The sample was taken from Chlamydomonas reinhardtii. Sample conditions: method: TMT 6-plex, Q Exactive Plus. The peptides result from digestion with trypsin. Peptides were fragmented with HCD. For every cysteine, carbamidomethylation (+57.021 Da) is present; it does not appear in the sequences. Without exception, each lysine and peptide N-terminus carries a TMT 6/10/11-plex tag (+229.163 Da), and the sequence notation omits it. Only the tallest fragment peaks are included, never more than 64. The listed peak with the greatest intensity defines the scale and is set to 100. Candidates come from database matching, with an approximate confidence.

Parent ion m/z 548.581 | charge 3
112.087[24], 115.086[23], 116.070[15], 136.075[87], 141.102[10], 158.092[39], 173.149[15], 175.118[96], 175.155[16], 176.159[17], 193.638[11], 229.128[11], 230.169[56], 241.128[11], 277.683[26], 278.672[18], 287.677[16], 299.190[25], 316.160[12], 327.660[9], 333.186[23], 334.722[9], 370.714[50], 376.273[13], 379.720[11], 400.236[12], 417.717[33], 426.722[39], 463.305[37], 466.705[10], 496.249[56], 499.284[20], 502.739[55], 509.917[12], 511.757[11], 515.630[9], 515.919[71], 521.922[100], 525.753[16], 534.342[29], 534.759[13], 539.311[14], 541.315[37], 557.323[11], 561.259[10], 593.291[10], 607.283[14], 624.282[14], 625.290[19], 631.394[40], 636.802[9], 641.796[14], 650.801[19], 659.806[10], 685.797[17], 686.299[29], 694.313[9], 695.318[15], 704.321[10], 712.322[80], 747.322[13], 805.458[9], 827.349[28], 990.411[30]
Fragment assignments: y1 +R 175.118, y3 +SA 333.186, y4 +Y 496.249, y5 +E 625.290, y6 +S 712.322, y7 +D 827.349, y8 +Y 990.411, y10 2+ +TR 624.282, b3 2+ +S[+79.9663]TR 327.660, b5 2+ +YD 466.705, y1-NH3 158.092, y2-NH3 229.128, y3-NH3 316.160, y5-H2O 607.283, y6-H2O 694.313, b2-H3PO4 400.236, b3-H3PO4 2+ 278.672, b5-H3PO4 2+ 417.717, b7-H3PO4 2+ 525.753, b9-H3PO4 2+ 650.801, parent-H3PO4 3+ 515.919, R-NH3 immonium 112.087, Y immonium 136.075, whole tag 230.169
Plausible peptides:
1. S[+79.9663]TRYDSEYSAR - 95%
Elemental formula: C63[13C]4H104N18[15N]O27P
Theoretical neutral mass: 1642.7191 Da
Matched intensity: 48%
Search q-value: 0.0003
Protein match: Uncharacterized protein (CHLRE_01g015850v5, A8HPK6)
Location: 140-150
Species: Chlamydomonas reinhardtii
Measured neutral mass: 1642.721 Da